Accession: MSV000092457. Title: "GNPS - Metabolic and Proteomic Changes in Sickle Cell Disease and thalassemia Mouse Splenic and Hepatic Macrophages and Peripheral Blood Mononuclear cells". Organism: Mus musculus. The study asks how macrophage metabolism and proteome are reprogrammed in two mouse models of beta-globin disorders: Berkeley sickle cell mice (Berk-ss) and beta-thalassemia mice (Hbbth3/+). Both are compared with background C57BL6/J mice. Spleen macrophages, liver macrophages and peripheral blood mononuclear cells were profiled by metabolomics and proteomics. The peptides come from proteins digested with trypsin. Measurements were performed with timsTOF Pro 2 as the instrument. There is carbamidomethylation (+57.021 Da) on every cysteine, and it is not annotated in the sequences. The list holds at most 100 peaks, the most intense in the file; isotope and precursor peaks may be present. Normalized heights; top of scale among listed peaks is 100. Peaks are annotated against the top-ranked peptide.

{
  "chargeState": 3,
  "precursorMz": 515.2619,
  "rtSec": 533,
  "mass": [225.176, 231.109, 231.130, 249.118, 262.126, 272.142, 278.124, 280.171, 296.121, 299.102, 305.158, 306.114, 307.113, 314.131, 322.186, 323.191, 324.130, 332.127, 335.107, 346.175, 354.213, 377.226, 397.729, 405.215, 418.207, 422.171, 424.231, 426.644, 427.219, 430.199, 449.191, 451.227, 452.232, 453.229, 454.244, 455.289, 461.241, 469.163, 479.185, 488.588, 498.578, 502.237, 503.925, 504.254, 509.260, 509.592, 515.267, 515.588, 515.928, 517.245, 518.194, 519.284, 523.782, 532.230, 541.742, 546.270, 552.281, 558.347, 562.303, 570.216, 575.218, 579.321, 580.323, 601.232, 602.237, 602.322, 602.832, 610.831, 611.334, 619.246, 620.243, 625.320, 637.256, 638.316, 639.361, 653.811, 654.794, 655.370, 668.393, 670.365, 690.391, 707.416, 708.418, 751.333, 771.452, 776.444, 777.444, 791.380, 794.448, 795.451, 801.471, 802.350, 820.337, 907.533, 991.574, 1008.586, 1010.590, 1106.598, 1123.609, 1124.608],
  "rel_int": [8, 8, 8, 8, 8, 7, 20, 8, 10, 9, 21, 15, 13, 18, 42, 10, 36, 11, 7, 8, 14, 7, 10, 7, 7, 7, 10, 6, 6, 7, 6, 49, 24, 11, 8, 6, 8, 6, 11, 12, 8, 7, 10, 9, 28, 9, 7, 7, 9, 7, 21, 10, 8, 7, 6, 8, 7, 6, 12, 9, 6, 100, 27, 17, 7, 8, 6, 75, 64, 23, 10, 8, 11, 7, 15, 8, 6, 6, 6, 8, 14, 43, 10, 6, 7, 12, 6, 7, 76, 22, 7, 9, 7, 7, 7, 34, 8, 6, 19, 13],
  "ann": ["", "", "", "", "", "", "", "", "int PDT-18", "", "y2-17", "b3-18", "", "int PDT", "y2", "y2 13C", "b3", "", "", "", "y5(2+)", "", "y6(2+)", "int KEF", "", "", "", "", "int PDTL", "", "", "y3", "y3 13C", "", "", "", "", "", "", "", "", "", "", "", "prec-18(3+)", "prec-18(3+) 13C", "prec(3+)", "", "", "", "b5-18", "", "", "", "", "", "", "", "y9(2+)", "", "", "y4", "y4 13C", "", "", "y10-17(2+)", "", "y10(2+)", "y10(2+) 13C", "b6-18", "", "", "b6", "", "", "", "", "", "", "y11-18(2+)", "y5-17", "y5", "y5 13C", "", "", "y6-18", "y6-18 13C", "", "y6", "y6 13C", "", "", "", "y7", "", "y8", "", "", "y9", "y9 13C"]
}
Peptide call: EGHPDTLSKKEFR
Chance of being right: 99%
Other possibilities: none found
Modifications: none; Elemental formula: C67H106N20O22; Calculated mass: 1542.7791 Da; Precursor mass error: -9.8 ppm; Share of listed intensity explained: 63%; Bonds covered: 9 of 12; Measured neutral mass: 1542.764 Da